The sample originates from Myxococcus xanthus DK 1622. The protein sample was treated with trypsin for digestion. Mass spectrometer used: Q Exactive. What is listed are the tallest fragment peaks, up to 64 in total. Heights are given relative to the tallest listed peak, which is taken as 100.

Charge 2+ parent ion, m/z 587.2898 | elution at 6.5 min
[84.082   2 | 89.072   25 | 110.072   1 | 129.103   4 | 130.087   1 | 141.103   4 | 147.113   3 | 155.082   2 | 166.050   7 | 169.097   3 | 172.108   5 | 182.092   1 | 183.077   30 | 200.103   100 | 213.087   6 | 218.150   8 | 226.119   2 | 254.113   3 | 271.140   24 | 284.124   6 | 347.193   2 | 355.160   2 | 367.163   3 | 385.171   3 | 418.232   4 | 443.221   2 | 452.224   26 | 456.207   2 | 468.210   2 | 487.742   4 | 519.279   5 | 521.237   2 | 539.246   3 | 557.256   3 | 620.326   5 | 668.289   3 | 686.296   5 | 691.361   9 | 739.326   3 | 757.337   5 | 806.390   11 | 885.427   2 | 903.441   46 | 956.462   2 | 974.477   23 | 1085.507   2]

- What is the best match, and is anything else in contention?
  * AQAPDATTAEAK (prob. 0.99)

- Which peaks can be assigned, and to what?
  y1 = 147.113, y2 = 218.150, y3 = 347.193, y4 = 418.232, y5 = 519.279, y6 = 620.326, y7 = 691.361, y8 = 806.390, y9 = 903.441, y9++ = 452.224, y10 = 974.477, y10++ = 487.742, b2 = 200.103, b3 = 271.140, y1-H2O = 129.103, y1-NH3 = 130.087, y9-H2O = 885.427, y9-H2O++ = 443.221, y10-H2O = 956.462, y11-NH3 = 1085.507, b2-H2O = 182.092, b2-NH3 = 183.077, b3-NH3 = 254.113, b8-NH3 = 739.326, a2 = 172.108, int(AP-CO) = 141.103, int(AP) = 169.097, int(PD) = 213.087, int(APD) = 284.124, int(APDA) = 355.160, int(PDAT) = 385.171, int(PDATTA) = 557.256, imm K-NH3 = 84.082

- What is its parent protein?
  Lipoprotein (MXAN_7220, Q1CW90), residues 24 to 35.